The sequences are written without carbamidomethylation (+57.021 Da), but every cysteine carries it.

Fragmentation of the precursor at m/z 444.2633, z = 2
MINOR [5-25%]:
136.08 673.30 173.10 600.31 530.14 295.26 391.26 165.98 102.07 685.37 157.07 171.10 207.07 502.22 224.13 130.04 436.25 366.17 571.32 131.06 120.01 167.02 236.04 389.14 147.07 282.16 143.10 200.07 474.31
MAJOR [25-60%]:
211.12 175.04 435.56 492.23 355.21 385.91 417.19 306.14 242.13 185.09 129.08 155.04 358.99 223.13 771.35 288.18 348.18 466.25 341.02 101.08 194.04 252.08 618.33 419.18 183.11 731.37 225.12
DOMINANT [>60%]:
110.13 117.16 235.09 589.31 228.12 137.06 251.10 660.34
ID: VQAPHLSK[+8.0142]
Confidence: 0.99
Mods: a heavy SILAC label on K8 | Calculated monoisotopic mass: 886.5116 Da | Backbone bonds with an ion: 6 of 7 | Protein's organism: Homo sapiens
Peak labels: immonium H = 110.13, y1-18 = 137.06, y1 = 155.04, a2 = 200.07, b2-17 = 211.12, y2-17 = 225.12, b2 = 228.12, y2 = 242.13, b3-17 = 282.16, y5^2 = 295.26, y3 = 355.21, precursor-18^2 = 435.56, y4 = 492.23, y5-18 = 571.32, y5 = 589.31, a6 = 618.33, y6 = 660.34

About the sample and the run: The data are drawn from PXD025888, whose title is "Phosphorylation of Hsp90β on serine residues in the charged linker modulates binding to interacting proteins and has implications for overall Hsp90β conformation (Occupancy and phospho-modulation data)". This sample is of Homo sapiens origin. Measured on Orbitrap Fusion. Fragment masses are of low resolution, good to about 0.5 m/z.